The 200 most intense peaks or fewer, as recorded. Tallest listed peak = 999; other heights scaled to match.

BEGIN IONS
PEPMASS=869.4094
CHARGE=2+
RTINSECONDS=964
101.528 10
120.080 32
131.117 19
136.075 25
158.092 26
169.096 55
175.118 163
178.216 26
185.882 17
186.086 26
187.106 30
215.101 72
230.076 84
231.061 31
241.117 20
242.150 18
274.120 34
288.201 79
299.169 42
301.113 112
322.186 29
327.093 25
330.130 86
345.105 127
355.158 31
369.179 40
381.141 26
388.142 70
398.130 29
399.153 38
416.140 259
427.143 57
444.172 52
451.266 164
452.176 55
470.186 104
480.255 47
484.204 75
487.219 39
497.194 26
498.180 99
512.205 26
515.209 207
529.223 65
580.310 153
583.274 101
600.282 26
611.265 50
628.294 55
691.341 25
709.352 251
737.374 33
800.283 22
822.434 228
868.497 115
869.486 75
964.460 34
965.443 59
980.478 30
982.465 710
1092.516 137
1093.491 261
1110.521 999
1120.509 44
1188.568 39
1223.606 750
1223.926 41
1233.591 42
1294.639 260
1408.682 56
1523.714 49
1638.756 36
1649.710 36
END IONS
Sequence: VDDNALQC(cam)LEEYLR (prob. 0.99)
Modifications: carbamidomethylation on C8; Molecular formula: C73H116N20O27S; Theoretical neutral mass: 1736.8039 Da; Precursor mass error: +0.2 ppm; Explained intensity: 80%; Residues whose order the peaks leave open: none
Ions assigned: imm. Y at 136.075, y1-NH3 at 158.092, y1 at 175.118, int NA at 186.086, a2 at 187.106, b2 at 215.101, int DN at 230.076, int DD at 231.061, int LQ at 242.150, int C(cam)L at 274.120, y2 at 288.201, int NAL at 299.169, int DNA at 301.113, b3 at 330.130, int DDN at 345.105, int DDNA at 416.140, b4-NH3 at 427.143, b4 at 444.172, y3 at 451.266, b5-H2O at 497.194, b5-NH3 at 498.180, b5 at 515.209, y4 at 580.310, b6-NH3 at 611.265, b6 at 628.294, y5-H2O at 691.341, y5 at 709.352, y6 at 822.434, y7-H2O at 964.460, y7-NH3 at 965.443, y7 at 982.465, y8-H2O at 1092.516, y8-NH3 at 1093.491, y8 at 1110.521, y9 at 1223.606, y10 at 1294.639, y11 at 1408.682, y12 at 1523.714, y13 at 1638.756

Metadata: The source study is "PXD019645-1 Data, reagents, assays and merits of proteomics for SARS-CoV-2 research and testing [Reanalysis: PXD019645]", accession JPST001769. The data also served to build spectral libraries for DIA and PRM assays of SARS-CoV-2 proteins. Protease for the digest: trypsin. Mass spectrometer: Orbitrap Fusion Lumos.